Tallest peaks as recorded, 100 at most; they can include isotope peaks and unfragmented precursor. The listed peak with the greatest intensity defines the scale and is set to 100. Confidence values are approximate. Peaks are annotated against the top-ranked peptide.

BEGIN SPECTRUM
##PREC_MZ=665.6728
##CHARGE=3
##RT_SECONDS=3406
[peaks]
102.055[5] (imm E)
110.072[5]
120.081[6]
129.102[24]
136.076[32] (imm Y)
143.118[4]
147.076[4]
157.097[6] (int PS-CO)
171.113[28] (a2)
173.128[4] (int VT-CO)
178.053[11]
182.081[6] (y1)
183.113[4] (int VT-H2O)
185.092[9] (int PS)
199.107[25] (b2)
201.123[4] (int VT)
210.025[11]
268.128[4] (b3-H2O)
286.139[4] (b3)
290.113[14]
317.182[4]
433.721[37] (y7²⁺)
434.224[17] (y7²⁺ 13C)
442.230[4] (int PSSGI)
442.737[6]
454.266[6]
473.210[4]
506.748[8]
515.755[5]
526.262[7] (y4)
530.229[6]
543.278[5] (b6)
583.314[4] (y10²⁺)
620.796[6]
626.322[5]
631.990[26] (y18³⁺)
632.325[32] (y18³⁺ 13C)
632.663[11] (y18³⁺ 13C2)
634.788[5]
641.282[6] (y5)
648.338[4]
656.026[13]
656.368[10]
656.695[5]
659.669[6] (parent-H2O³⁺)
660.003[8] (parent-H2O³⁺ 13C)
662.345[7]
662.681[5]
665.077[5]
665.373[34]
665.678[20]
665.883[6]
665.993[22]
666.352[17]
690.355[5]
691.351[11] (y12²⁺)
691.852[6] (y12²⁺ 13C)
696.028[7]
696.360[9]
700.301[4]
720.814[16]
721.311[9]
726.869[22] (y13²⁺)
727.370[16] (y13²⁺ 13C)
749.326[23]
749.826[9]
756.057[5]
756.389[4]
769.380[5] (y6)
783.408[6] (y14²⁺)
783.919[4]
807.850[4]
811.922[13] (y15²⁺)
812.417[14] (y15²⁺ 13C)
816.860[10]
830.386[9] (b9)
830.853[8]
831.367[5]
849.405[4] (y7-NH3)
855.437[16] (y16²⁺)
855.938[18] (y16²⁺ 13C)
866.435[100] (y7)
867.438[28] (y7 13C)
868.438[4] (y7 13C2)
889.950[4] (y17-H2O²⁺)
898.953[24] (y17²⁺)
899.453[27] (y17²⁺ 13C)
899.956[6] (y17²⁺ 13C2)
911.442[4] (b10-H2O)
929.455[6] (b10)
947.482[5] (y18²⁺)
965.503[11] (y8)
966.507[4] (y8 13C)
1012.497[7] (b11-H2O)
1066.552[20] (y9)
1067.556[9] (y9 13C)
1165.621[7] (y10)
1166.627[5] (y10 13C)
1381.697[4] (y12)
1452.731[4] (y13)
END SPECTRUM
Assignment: TPSSGIASEVTVPKDRTSY
Estimated confidence: confident
Modifications: none; Precursor mass error: +0.5 ppm; Explained intensity: 64%; Bonds covered: 15 of 18; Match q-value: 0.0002; Protein match: Tenascin-R (TNR, Q92752); Order not fixed by the main ion series: S8-E9, R16-S18

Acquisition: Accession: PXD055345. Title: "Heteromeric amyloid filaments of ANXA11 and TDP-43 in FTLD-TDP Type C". The sample was taken from Homo sapiens. Sample conditions: material: prefrontal cortex, sarkosyl-insoluble filament extract; clinical group: FTLD-TDP type C; extract: sarkosyl-insoluble, chymotrypsin digest; fraction: 3. The enzyme used for digestion was chymotrypsin. Fragmentation was carried out by HCD, with Q Exactive Plus as the instrument.